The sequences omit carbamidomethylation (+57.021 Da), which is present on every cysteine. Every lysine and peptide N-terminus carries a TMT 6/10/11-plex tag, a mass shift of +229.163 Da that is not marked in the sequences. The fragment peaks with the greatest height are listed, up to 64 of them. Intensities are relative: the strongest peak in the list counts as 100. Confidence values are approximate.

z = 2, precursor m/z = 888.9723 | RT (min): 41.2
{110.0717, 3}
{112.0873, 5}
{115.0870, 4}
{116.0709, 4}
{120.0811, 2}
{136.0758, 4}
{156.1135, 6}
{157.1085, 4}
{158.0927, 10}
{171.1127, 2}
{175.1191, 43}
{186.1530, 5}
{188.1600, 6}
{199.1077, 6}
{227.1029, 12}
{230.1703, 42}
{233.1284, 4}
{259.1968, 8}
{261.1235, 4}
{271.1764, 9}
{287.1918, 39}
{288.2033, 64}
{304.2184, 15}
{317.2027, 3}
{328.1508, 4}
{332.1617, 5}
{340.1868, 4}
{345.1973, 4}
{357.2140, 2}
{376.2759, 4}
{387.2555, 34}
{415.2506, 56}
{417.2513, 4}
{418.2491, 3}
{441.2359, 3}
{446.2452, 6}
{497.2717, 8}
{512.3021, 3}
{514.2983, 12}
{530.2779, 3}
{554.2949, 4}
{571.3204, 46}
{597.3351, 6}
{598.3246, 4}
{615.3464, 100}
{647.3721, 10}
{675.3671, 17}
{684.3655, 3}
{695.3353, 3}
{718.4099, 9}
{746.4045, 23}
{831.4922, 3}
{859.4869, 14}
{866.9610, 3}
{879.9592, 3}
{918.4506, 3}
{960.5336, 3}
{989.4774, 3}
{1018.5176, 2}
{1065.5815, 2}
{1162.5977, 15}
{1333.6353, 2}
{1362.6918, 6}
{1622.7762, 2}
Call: GQPYAITSDTPELR 99%
Modifications: only the fixed ones
Elemental formula: C75[13C]4H126N19[15N]O26
Calculated monoisotopic mass: 1775.9257 Da
Explained intensity: 81%
Bonds covered: 11 of 13
Order taken from the database: S8-D9, P11-E12
What each peak is: 112.0873 = imm R-NH3, 136.0758 = imm Y, 157.1085 = y1-H2O, 158.0927 = y1-NH3, 171.1127 = internal-TP-CO, 175.1191 = y1, 199.1077 = internal-TP, 227.1029 = internal-PE, 230.1703 = cleaved tag, 233.1284 = internal-PY-CO, 259.1968 = a1, 261.1235 = internal-PY, 271.1764 = y2-NH3, 287.1918 = b1, 288.2033 = y2, 328.1508 = internal-TPE, 332.1617 = internal-PYA, 340.1868 = internal-PEL, 387.2555 = a2, 415.2506 = b2, 441.2359 = internal-TPEL, 497.2717 = y4-NH3, 512.3021 = b3, 514.2983 = y4, 597.3351 = y5-H2O, 598.3246 = y5-NH3, 615.3464 = y5, 647.3721 = a4, 675.3671 = b4, 718.4099 = a5, 746.4045 = b5, 831.4922 = a6, 859.4869 = b6, 879.9592 = prec-H2O²⁺, 918.4506 = y8, 960.5336 = b7, 1162.5977 = b9, 1362.6918 = y12

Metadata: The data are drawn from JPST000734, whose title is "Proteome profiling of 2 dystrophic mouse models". Material from Mus musculus was analysed. Conditions of this sample: strain: C57BL/6 background; material: tibialis anterior muscle; health: mixed: healthy and Duchenne muscular dystrophy models; time: 80 weeks of age; multiplexed genotypes: wild type, mdx, mdx52 (3 mice each); fraction: IEF fraction 22. Proteins were subjected to digestion with trypsin. Instrument: Q Exactive, HCD.